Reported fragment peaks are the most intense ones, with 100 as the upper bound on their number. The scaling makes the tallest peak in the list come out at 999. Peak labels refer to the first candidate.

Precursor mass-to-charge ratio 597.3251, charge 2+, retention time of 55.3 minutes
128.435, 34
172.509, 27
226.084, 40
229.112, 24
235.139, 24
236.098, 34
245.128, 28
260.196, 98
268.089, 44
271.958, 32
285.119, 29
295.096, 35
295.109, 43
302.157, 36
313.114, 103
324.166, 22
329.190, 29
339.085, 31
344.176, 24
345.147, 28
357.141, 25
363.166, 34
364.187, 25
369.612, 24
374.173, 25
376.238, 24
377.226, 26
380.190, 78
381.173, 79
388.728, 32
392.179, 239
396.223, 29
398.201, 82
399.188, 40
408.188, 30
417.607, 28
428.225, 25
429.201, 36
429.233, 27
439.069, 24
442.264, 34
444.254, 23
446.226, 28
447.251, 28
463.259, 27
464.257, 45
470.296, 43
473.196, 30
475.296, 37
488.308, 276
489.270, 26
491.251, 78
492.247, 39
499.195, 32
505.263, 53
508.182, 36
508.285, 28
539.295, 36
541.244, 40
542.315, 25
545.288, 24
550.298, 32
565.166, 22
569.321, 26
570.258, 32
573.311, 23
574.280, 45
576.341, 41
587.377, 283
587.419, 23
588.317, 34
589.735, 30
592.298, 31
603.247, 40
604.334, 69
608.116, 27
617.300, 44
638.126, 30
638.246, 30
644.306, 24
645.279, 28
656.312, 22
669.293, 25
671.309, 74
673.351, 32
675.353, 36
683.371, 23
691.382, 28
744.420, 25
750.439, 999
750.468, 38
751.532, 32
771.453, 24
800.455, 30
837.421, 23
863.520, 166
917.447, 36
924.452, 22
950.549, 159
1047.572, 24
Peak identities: 260.196: y2 +LK; 488.308: y4 +EV; 587.377: y5 +V; 750.439: y6 +Y; 863.520: y7 +I; 950.549: y8 +S; 470.296: y4-H2O; 1047.572: y9-NH3; 226.084: b2-H2O; 313.114: b3-H2O; 588.317: precursor-H2O++; 364.187: int(SIY); 374.173: int(YVE-H2O); 392.179: int(YVE); 491.251: int(YVEV); 505.263: int(IYVE)
Likeliest peptide: ENSIYVEVLK
P(correct): 99%
PTMs: none
Theoretical neutral mass: 1192.6340 Da
Order not fixed by the main ion series: E1-N2, E7-V8, L9-K10

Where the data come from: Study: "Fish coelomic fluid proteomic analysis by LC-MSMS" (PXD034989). Digestion protease: trypsin. Spectra were acquired on timsTOF Pro.